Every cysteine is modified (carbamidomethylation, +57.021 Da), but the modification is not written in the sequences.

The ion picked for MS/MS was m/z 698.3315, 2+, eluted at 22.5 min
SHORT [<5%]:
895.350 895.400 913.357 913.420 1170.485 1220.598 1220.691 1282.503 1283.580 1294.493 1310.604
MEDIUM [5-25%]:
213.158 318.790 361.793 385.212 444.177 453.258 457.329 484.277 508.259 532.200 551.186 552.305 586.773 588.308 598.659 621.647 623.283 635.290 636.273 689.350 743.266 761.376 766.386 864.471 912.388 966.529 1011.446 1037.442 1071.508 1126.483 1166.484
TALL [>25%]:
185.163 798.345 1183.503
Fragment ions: 185.163 a(2), 213.158 b(2), 385.212 b(4), 484.277 b(5), 635.290 y(5), 761.376 b(7), 798.345 y(6), 895.350 y(7)-NH3, 912.388 y(7), 1011.446 y(8), 1071.508 b(10)-H2O, 1126.483 y(9), 1166.484 y(10)-NH3, 1183.503 y(10)
Rank 1: LVGDVNYQEACK - 99%
Calculated mass: 1394.6500 Da
Precursor mass error: -1.1 ppm
Cleavages seen: 6 of 11
From protein: Methenyltetrahydrofolate cyclohydrolase (CEY00_Acc31614, A0A2R6P5V0)
Residues: 255-266
Organism: Actinidia chinensis

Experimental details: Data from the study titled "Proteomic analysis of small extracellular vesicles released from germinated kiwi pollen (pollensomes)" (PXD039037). The biological source of the sample is Actinidia chinensis. The sample: material: extracellular vesicles from pollen; treatment: germinated pollen; medium: germination medium (10% sucrose, boric acid, calcium nitrate). Peptides were produced with trypsin as the protease. MS/MS acquired on TripleTOF 6600.